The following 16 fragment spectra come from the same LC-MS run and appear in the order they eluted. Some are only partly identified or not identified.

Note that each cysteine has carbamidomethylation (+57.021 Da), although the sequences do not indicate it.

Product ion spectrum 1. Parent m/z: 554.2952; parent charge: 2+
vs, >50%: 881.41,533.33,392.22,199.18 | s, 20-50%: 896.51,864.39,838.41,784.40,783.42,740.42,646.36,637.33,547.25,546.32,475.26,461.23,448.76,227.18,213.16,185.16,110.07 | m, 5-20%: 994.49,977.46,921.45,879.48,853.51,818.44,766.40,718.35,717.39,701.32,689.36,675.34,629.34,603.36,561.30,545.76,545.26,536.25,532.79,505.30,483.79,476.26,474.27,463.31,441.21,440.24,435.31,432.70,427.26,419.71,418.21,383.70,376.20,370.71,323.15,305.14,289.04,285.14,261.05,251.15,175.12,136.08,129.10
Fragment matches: [(175.12, "y1+"), (418.21, "y3+"), (547.25, "y4+"), (718.35, "y5+"), (881.41, "y6+"), (441.21, "y6++"), (994.49, "y7+"), (227.18, "b2+"), (701.32, "y5-NH3+"), (864.39, "y6-NH3+"), (432.70, "y6-NH3++"), (977.46, "y7-NH3+"), (199.18, "a2+"), (136.08, "Y immonium")]
Rank 1: IIYK(+43.01)ENER, good
Calculated monoisotopic mass: 1106.5720 Da
Explained intensity: 24%
Source protein: Complement factor H (CFH, P08603)
Residues: 225-232
Residues the ladder does not order: N6-E7

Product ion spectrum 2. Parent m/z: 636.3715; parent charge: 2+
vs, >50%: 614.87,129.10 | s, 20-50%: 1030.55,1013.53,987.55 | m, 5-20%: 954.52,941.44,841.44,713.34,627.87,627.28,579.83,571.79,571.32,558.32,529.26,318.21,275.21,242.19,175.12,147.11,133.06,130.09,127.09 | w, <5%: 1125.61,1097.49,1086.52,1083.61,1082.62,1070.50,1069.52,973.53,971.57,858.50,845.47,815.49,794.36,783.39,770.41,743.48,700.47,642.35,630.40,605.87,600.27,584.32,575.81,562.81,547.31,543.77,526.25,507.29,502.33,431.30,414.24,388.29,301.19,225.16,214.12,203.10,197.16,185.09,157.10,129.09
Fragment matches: [(147.11, "y1+"), (318.21, "y2+"), (431.30, "y3+"), (502.33, "y4+"), (630.40, "y5+"), (743.48, "y6+"), (858.50, "y7+"), (973.53, "y8+"), (1030.55, "y9+"), (579.83, "y10++"), (242.19, "b2+"), (414.24, "b4+"), (529.26, "b5+"), (642.35, "b6+"), (770.41, "b7+"), (841.44, "b8+"), (954.52, "b9+"), (129.10, "y1-H2O+"), (130.09, "y1-NH3+"), (301.19, "y2-NH3+"), (1013.53, "y9-NH3+"), (571.32, "y10-NH3++"), (225.16, "b2-NH3+")]
Rank 1: LKGDDLQAIK(+43.01)K, good
Calculated monoisotopic mass: 1270.7245 Da
Explained intensity: 51%
Source protein: Heterogeneous nuclear ribonucleoproteins C1/C2 (HNRNPC, P07910)
Residues: 188-198
Residues the ladder does not order: none

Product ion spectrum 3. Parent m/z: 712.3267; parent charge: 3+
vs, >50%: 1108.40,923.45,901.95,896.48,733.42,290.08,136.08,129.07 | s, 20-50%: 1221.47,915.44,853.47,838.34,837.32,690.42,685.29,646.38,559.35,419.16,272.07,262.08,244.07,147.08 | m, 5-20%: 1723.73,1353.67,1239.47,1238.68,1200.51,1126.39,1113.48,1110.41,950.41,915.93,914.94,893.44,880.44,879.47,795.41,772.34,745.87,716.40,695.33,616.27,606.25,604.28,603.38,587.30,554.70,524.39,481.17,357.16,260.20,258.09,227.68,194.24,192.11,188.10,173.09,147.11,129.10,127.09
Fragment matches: [(147.11, "y1+"), (260.20, "y2+"), (559.35, "y5+"), (646.38, "y6+"), (733.42, "y7+"), (896.48, "y8+"), (923.45, "y16++"), (290.08, "b2+"), (1126.39, "b9+"), (1239.47, "b10+"), (129.10, "y1-H2O+"), (272.07, "b2-H2O+"), (1108.40, "b9-H2O+"), (554.70, "b9-H2O++"), (1221.47, "b10-H2O+"), (262.08, "a2+"), (129.07, "internal GA"), (258.09, "internal CP"), (357.16, "internal PCV"), (136.08, "Y immonium")]
Rank 1: ECPCVHNNDLYSSGAK(+43.01)IK, tentative

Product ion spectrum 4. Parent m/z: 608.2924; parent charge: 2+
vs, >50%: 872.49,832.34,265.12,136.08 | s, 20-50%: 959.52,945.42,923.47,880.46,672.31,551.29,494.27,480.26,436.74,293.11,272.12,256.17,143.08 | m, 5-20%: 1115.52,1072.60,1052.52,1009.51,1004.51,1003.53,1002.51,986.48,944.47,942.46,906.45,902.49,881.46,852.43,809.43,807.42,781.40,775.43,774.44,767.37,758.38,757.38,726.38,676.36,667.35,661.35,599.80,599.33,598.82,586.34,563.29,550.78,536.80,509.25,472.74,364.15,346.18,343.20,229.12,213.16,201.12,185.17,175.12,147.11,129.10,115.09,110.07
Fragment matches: [(147.11, "y1+"), (667.35, "y4+"), (781.40, "y5+"), (852.43, "y6+"), (923.47, "y7+"), (1052.52, "y8+"), (293.11, "b2+"), (364.15, "b3+"), (129.10, "y1-H2O+"), (906.45, "y7-NH3+"), (265.12, "a2+"), (272.12, "internal EAA"), (136.08, "Y immonium")]
Rank 1: YEAANWK(+43.01)YK, good
Calculated monoisotopic mass: 1214.5720 Da
Explained intensity: 29%
Source protein: Proteasome subunit alpha type-6 (PSMA6, P60900)
Residues: 96-104
Residues the ladder does not order: W6-Y8

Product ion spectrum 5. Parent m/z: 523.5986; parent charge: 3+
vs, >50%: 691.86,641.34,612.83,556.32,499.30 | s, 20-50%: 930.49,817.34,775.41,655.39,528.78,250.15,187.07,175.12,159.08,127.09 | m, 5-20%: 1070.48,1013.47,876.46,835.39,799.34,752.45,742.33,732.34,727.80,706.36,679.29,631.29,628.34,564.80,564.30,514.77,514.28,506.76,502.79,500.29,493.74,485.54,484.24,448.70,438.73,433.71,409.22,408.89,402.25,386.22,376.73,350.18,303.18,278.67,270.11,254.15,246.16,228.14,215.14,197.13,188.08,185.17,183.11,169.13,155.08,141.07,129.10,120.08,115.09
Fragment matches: none made
Rank 1: unidentified

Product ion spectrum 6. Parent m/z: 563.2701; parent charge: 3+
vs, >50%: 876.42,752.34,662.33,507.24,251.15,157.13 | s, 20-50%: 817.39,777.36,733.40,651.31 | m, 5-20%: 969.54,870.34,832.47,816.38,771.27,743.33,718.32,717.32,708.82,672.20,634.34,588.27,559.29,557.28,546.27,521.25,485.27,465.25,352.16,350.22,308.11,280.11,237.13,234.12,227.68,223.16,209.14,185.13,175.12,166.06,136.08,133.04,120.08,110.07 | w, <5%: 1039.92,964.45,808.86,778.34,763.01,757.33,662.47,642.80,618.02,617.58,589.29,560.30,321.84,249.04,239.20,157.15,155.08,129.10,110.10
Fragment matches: [(175.12, "y1+"), (521.25, "y4+"), (634.34, "y5+"), (733.40, "y6+"), (832.47, "y7+"), (969.54, "y8+"), (485.27, "y8++"), (651.31, "y11++"), (708.82, "y12++"), (752.34, "y13++"), (808.86, "y14++"), (185.13, "b2+"), (757.33, "b14++"), (642.80, "y11-NH3++"), (743.33, "y13-H2O++"), (157.13, "a2+"), (352.16, "internal DHV"), (110.07, "H immonium"), (133.04, "C(cam) immonium")]
Rank 1: ALSDCGDHVVIMNTR, firm
Calculated monoisotopic mass: 1686.7818 Da
Explained intensity: 33%
Source protein: Large ribosomal subunit protein uL13m (MRPL13, Q9BYD1)
Residues: 49-63
Residues the ladder does not order: C5-D7, M12-T14

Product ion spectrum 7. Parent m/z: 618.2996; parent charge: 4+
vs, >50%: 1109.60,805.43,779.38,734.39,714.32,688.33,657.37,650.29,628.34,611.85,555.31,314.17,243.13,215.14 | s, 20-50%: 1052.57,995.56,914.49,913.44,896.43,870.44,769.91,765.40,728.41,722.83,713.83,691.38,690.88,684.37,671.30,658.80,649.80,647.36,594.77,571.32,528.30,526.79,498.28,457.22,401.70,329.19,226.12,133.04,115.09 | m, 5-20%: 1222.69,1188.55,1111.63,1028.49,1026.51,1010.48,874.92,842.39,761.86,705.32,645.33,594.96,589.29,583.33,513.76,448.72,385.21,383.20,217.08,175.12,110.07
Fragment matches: [(175.12, "y1+"), (571.32, "y5+"), (628.34, "y6+"), (765.40, "y7+"), (383.20, "y7++"), (896.43, "y8+"), (448.72, "y8++"), (1188.55, "y10+"), (594.77, "y10++"), (658.80, "y11++"), (722.83, "y12++"), (779.38, "y13++"), (594.96, "y15+++"), (528.30, "b4+"), (688.33, "b5+"), (913.44, "b7+"), (457.22, "b7++"), (1026.51, "b8+"), (513.76, "b8++"), (649.80, "y11-H2O++"), (650.29, "y11-NH3++"), (713.83, "y12-H2O++"), (714.32, "y12-NH3++"), (671.30, "b5-NH3+"), (110.07, "H immonium"), (133.04, "C(cam) immonium")]
Rank 1: K(+43.01)PKMCPQLQQYEMHGPEGLR, tentative; else KPK(+43.01)MCPQLQQYEMHGPEGLR, speculative
The peaks do not settle the modification site.
Source protein: Alpha-2-macroglobulin (A2M, P01023)
Residues: 685-704

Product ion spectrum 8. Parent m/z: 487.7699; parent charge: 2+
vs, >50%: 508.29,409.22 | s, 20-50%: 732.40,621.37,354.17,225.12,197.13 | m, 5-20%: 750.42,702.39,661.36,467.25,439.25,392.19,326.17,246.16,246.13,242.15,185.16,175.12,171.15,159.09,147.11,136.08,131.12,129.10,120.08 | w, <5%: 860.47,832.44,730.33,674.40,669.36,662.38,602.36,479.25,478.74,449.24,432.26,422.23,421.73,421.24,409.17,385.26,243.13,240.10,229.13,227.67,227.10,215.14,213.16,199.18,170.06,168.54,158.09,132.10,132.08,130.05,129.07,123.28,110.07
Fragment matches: [(175.12, "y1+"), (246.16, "y2+"), (409.22, "y3+"), (508.29, "y4+"), (621.37, "y5+"), (732.40, "y6+"), (243.13, "b2+"), (354.17, "b3+"), (467.25, "b4+"), (158.09, "y1-NH3+"), (229.13, "y2-NH3+"), (392.19, "y3-NH3+"), (225.12, "b2-H2O+"), (449.24, "b4-H2O+"), (215.14, "a2+"), (326.17, "a3+"), (439.25, "a4+"), (479.25, "precursor-NH3++"), (185.16, "internal LV-CO"), (213.16, "internal LV"), (136.08, "Y immonium")]
Rank 1: ELE(-18.01)LVYAR, good; else E(-18.01)LELVYAR, speculative
The peaks do not settle the modification site.
Calculated monoisotopic mass: 973.5233 Da
Explained intensity: 68%
Source protein: Major vault protein (MVP, Q14764)
Residues: 767-774
Residues the ladder does not order: E1-L2

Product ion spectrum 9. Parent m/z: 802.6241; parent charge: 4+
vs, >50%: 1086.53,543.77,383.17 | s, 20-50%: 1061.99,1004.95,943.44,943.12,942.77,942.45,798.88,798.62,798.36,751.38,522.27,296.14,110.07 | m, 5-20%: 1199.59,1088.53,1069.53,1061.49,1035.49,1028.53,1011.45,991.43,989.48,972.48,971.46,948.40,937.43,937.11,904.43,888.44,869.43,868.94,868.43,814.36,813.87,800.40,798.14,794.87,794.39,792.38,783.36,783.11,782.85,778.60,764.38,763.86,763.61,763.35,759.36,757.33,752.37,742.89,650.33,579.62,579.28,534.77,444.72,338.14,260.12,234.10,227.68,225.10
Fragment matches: [(522.27, "y4+"), (650.33, "y5+"), (751.38, "y6+"), (888.44, "y7+"), (444.72, "y7++"), (989.48, "y8+"), (1086.53, "y9+"), (543.77, "y9++"), (1199.59, "y10+"), (868.43, "y15++"), (579.28, "y15+++"), (942.45, "y24+++"), (971.46, "y25+++"), (296.14, "b3+"), (383.17, "b4+"), (1011.45, "b10+"), (948.40, "b17++"), (1004.95, "b18++"), (1061.49, "b19++"), (534.77, "y9-H2O++"), (798.14, "precursor-H2O++++"), (798.36, "precursor-NH3++++"), (225.10, "internal HS"), (110.07, "H immonium"), (579.62, "y15+++ 13C"), (1061.99, "b19++ 13C")]
Rank 1: GTHSPESDSIQWFHN(+0.98)GNLIPTHTQPSYR, tentative; else GTHSPESDSIQWFHNGN(+0.98)LIPTHTQPSYR, speculative
The peaks do not settle the modification site.

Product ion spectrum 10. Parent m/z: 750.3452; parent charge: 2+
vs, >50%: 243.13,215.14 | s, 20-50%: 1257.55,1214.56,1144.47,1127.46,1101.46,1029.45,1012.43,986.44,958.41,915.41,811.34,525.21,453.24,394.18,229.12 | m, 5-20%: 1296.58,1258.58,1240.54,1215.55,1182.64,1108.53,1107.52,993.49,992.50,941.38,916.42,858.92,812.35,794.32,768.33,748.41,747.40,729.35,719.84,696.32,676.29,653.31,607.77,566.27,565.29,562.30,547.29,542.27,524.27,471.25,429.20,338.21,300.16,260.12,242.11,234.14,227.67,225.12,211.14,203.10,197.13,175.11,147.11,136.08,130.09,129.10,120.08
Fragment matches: [(147.11, "y1+"), (234.14, "y2+"), (394.18, "y3+"), (525.21, "y4+"), (696.32, "y5+"), (811.34, "y6+"), (958.41, "y7+"), (1029.45, "y8+"), (1144.47, "y9+"), (1257.55, "y10+"), (243.13, "b2+"), (471.25, "b4+"), (542.27, "b5+"), (129.10, "y1-H2O+"), (130.09, "y1-NH3+"), (794.32, "y6-NH3+"), (941.38, "y7-NH3+"), (1012.43, "y8-NH3+"), (1127.46, "y9-NH3+"), (1240.54, "y10-NH3+"), (225.12, "b2-H2O+"), (338.21, "b3-H2O+"), (453.24, "b4-H2O+"), (524.27, "b5-H2O+"), (215.14, "a2+"), (229.12, "internal LD"), (300.16, "internal LDA"), (120.08, "F immonium")]
Rank 1: EILDAFDK(+43.01)MCSK, good
Calculated monoisotopic mass: 1498.6796 Da
Explained intensity: 59%
Source protein: Prosaposin (PSAP, P07602)
Residues: 337-348
Residues the ladder does not order: E1-I2

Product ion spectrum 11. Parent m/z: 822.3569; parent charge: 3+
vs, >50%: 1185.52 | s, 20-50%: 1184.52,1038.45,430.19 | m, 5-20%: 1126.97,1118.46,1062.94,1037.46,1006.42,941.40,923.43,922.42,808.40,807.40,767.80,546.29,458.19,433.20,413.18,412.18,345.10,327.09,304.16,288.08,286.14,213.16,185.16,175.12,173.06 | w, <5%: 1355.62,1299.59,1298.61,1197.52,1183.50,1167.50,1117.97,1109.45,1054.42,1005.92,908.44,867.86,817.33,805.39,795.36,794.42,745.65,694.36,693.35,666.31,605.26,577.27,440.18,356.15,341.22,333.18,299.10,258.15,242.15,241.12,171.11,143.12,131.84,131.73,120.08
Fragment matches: [(333.18, "y3+"), (666.31, "y6+"), (795.36, "y7+"), (908.44, "y8+"), (1197.52, "y10+"), (767.80, "y13++"), (817.33, "y14++"), (867.86, "y15++"), (941.40, "y16++"), (1005.92, "y17++"), (1062.94, "y18++"), (1126.97, "y19++"), (1183.50, "y20++"), (213.16, "b2+"), (341.22, "b3+"), (258.15, "y2-H2O+"), (1054.42, "y18-NH3++"), (1117.97, "y19-H2O++"), (1118.46, "y19-NH3++"), (185.16, "a2+"), (120.08, "F immonium"), (1006.42, "y17++ 13C")]
Rank 1: VIQNEFTVGEECELETMTGEK, carrying a sodium ion in place of a proton (+21.982 Da) at an undetermined site, good

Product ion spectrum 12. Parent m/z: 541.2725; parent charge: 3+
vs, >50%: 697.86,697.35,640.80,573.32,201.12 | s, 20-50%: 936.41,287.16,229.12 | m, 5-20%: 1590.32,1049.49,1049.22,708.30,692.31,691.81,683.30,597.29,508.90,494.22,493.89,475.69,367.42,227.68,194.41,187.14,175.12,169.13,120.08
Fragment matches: [(175.12, "y1+"), (573.32, "y5+"), (287.16, "y5++"), (597.29, "y10++"), (640.80, "y11++"), (697.35, "y12++"), (229.12, "b2+"), (936.41, "b8+"), (1049.49, "b9+"), (201.12, "a2+")]
Rank 1: DLISNNEQLPMLGR, carrying a sodium ion in place of a proton (+21.982 Da) at an undetermined site, tentative

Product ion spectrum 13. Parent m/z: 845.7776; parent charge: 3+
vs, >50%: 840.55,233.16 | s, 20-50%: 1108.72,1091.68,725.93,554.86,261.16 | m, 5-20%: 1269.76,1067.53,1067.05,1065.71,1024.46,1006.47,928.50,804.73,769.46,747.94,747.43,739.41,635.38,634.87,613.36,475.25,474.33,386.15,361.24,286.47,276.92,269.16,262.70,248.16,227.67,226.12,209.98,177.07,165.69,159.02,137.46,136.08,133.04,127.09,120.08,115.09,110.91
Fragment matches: [(248.16, "y2+"), (361.24, "y3+"), (474.33, "y4+"), (840.55, "y8+"), (1108.72, "y10+"), (554.86, "y10++"), (634.87, "y11++"), (747.43, "y13++"), (261.16, "b2+"), (475.25, "b4+"), (1091.68, "y10-NH3+"), (1024.46, "b9-H2O+"), (233.16, "a2+"), (226.12, "internal PQ"), (269.16, "internal PK(+43.01)"), (386.15, "internal PQC"), (120.08, "F immonium"), (133.04, "C(cam) immonium"), (136.08, "Y immonium"), (747.94, "y13++ 13C")]
Rank 1: FIVDYSETSPQCPK(+43.01)PGVILLTK, tentative

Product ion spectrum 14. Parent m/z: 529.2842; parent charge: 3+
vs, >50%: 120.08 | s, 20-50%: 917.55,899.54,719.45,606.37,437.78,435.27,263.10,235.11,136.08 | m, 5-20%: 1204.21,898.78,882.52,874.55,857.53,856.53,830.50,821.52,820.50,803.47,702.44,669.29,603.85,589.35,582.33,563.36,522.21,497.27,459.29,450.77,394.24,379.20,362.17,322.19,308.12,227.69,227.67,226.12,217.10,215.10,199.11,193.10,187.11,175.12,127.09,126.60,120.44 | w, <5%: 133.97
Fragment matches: [(175.12, "y1+"), (322.19, "y2+"), (435.27, "y3+"), (606.37, "y4+"), (719.45, "y5+"), (820.50, "y6+"), (917.55, "y7+"), (459.29, "y7++"), (263.10, "b2+"), (362.17, "b3+"), (669.29, "b6+"), (589.35, "y4-NH3+"), (803.47, "y6-NH3+"), (899.54, "y7-H2O+"), (450.77, "y7-NH3++"), (235.11, "a2+"), (187.11, "internal VS"), (199.11, "internal PT"), (215.10, "internal DV"), (308.12, "internal SGY"), (120.08, "F immonium"), (136.08, "Y immonium")]
Rank 1: FDVSGYPTLK(+43.01)IFR, good
Calculated monoisotopic mass: 1584.8300 Da
Explained intensity: 69%
Source protein: Protein disulfide-isomerase A4 (PDIA4, P13667)
Residues: 247-259
Residues the ladder does not order: F1-D2, S4-Y6

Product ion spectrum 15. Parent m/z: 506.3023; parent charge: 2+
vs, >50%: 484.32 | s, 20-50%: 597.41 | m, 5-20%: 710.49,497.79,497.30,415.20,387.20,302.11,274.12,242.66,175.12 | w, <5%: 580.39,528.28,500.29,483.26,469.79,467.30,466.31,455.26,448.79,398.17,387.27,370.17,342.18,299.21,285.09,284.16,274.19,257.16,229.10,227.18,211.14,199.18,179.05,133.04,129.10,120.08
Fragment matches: [(175.12, "y1+"), (274.19, "y2+"), (387.27, "y3+"), (484.32, "y4+"), (242.66, "y4++"), (597.41, "y5+"), (299.21, "y5++"), (710.49, "y6+"), (302.11, "b3+"), (415.20, "b4+"), (528.28, "b5+"), (257.16, "y2-NH3+"), (466.31, "y4-H2O+"), (467.30, "y4-NH3+"), (285.09, "b3-NH3+"), (398.17, "b4-NH3+"), (274.12, "a3+"), (387.20, "a4+"), (500.29, "a5+"), (497.30, "precursor-H2O++"), (497.79, "precursor-NH3++"), (199.18, "internal LL-CO"), (211.14, "internal LP"), (227.18, "internal LL"), (120.08, "F immonium")]
Rank 1: N(-17.03)GFLLPLVR, fair

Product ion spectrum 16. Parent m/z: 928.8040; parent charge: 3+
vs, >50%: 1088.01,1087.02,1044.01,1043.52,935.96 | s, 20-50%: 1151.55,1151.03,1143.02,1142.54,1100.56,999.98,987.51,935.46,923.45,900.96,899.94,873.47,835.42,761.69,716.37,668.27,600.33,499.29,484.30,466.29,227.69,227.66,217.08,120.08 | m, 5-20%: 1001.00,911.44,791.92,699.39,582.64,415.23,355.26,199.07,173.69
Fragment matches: [(499.29, "y5+"), (600.33, "y6+"), (873.47, "y9+"), (987.51, "y10+"), (791.92, "y15++"), (835.42, "y16++"), (899.94, "y17++"), (935.46, "y18++"), (1087.02, "y21++"), (1151.03, "y22++"), (355.26, "b2+"), (484.30, "b3+"), (699.39, "b5+"), (999.98, "b17++"), (1043.52, "b18++"), (1142.54, "y22-NH3++"), (466.29, "b3-H2O+"), (199.07, "internal SE-H2O"), (217.08, "internal SE"), (935.96, "y18++ 13C")]
Rank 1: (+210.20)-GSEQSSEAESRPNDLNSSVTPSPAK, fair

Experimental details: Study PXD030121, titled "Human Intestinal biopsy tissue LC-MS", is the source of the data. Species of origin: Homo sapiens. The sample: material: colon biopsy tissue; clinical group: severe ulcerative colitis; treatment: none (no infliximab history). Cleavage enzyme: trypsin. Fragmentation was carried out by HCD, with Orbitrap Exploris 480 as the instrument.